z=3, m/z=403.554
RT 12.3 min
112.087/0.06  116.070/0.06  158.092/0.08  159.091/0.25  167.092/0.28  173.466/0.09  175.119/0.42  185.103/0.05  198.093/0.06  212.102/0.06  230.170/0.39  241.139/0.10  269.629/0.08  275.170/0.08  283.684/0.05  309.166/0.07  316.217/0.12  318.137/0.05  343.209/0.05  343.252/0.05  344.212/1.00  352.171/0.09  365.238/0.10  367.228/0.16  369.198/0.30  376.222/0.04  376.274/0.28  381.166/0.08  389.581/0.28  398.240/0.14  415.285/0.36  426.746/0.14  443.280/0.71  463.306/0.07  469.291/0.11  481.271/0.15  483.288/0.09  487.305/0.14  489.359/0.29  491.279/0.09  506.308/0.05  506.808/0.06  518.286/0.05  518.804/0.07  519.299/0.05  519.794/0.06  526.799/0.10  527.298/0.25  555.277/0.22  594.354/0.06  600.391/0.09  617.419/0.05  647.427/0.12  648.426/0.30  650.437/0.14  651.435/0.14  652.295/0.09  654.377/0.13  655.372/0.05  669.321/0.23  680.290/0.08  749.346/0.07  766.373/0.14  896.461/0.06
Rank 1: (tmt)-NVPNWH(cam)R
Probability: 90%
Other candidates: none in contention
Mods: a TMT 6/10/11-plex tag on the N-terminus and carbamidomethylation on H6
Chemical formula: C51[13C]4H82N17[15N]O13
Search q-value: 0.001
Protein: GTP-binding nuclear protein (CTHT_0053970, G0SBL1)
Location: 100-106
Explained peaks: 344.212 = b1; 443.280 = b2; 175.119 = y1; 230.170 = cleaved tag; 415.285 = a2; 369.198 = y2; 159.091 = immonium W; 669.321 = y4; 555.277 = y3; 766.373 = y5; 654.377 = b4; 316.217 = a1; 352.171 = y2-NH3; 652.295 = y4-NH3; 158.092 = y1-NH3; 381.166 = internal WH(cam); 269.629 = y3-NH3 2+; 749.346 = y5-NH3; 212.102 = internal PN; 112.087 = immonium R-NH3; 185.103 = y2 2+

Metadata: Species sampled: Thermochaetoides thermophila. The sample: strain: CGMCC 3.17990; material: mycelium; medium: CCM medium; time: 3 days growth; temperature: 30, 50 and 55 °C mixed in one TMT set; fraction: 2. Digestion was done with trypsin. Fragment spectra were generated by HCD and measured on Q Exactive Plus.